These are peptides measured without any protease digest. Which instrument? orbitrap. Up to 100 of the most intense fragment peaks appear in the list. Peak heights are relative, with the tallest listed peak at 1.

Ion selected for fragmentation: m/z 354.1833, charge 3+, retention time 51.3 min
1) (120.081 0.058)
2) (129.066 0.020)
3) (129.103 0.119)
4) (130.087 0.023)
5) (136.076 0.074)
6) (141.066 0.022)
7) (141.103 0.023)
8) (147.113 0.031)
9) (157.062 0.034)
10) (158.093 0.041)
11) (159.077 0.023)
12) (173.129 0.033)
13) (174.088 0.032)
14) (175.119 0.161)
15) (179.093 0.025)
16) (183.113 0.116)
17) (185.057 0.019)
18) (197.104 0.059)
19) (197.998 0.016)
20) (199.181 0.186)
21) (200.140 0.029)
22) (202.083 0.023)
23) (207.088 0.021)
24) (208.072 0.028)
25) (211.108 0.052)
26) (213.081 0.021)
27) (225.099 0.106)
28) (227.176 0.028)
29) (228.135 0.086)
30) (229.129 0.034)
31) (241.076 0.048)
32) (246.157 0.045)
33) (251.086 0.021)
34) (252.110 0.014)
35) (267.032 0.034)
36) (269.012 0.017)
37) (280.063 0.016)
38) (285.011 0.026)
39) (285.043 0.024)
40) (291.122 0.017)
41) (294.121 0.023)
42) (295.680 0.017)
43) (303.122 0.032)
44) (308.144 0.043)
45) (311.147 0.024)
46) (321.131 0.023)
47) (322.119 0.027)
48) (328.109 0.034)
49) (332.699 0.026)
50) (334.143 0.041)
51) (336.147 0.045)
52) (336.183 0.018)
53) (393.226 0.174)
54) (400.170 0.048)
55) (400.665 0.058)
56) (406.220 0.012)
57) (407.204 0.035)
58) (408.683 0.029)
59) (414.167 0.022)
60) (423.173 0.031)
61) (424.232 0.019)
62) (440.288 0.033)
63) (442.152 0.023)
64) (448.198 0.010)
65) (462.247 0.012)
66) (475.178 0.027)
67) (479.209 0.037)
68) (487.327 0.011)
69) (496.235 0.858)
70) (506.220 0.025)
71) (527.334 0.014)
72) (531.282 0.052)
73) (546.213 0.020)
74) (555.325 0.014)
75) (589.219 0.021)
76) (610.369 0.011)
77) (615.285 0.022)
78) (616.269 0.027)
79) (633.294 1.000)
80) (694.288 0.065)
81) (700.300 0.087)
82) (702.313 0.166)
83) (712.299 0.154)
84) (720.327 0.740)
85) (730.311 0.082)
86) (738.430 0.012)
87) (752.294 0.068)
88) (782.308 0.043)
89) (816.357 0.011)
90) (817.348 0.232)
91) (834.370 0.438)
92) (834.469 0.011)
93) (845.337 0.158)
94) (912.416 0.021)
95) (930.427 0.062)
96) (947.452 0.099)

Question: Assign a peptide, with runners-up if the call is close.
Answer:
1. ILNSHCFAR (0.99)

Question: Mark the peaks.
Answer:
- F immonium, 120.081
- y1-NH3, 158.093
- int. NS-CO, 174.088
- y1, 175.119
- int. SH-CO, 197.104
- a2, 199.181
- int. LN-CO, 200.140
- int. NS, 202.083
- int. SH-H2O, 207.088
- int. HC-CO, 213.081
- int. SH, 225.099
- b2, 227.176
- int. LN, 228.135
- y2-NH3, 229.129
- int. HC, 241.076
- y2, 246.157
- int. CF, 251.086
- int. SHC, 328.109
- y3, 393.226
- y7-H2O++, 408.683
- int. NSHC, 442.152
- int. SHCF, 475.178
- y4-NH3, 479.209
- y4, 496.235
- y5-NH3, 616.269
- y5, 633.294
- y6-H2O, 702.313
- y6, 720.327
- y7-H2O, 816.357
- y7-NH3, 817.348
- y7, 834.370
- y8-NH3, 930.427
- y8, 947.452

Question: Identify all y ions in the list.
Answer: y1, y2, y3, y4, y5, y6, y7 and y8.

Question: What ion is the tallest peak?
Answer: m/z 633.294 is due to y5, that is, the last 5 residues (HCFAR), charge 1+.

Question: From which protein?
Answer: Ornithine decarboxylase antizyme 1 (OAZ1, P54368), residues 9 to 17.

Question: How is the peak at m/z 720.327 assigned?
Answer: The peak at m/z 720.327 belongs to y6, i.e. the last 6 residues (SHCFAR), charge 1+.